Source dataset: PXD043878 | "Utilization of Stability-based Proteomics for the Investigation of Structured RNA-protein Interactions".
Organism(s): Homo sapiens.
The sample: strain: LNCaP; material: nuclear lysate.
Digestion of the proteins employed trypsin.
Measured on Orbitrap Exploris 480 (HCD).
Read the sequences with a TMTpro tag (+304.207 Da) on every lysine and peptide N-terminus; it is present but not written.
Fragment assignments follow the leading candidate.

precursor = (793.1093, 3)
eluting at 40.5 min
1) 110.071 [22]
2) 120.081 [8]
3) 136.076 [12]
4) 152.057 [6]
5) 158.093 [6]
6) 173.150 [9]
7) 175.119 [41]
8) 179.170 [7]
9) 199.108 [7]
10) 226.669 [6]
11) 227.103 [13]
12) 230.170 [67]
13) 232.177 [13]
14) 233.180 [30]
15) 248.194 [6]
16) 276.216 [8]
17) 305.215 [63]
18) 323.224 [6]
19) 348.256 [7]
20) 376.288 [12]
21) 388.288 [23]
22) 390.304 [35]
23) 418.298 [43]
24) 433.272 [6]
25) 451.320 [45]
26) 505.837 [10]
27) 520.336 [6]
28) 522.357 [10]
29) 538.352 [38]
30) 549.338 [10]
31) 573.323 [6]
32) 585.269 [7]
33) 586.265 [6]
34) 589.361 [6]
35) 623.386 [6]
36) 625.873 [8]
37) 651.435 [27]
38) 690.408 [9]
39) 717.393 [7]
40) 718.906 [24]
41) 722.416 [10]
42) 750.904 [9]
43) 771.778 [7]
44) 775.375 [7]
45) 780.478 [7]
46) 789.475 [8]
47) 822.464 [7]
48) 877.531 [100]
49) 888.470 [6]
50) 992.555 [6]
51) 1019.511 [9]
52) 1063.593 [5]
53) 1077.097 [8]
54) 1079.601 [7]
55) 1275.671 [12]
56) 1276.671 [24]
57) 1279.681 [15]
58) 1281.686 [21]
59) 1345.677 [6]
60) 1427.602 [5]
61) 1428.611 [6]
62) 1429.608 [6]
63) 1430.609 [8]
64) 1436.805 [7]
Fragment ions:
- cleaved tag, 305.22
- a_1, 390.30
- b_1, 418.30
- y_1, 451.32
- y_2-H2O, 520.34
- y_2, 538.35
- b_2, 549.34
- y_3, 651.44
- b_8++, 750.90
- prec-CH4SO+++, 771.78
- y_4, 780.48
- y_5, 877.53
- y_6, 992.56
- y_7, 1063.59
- y_9-CH4SO, 1275.67
- b_8-CH4SO, 1436.81
Rank 1: IMGKM[+15.9949]EADPELSK 0.95
Modifications: oxidation on M5; Elemental formula: C85[13C]21H180N18[15N]6O31S2; Mass error: -6.5 ppm; Backbone bonds with an ion: 9 of 12; Organism: Homo sapiens; Order taken from the database: G3-E6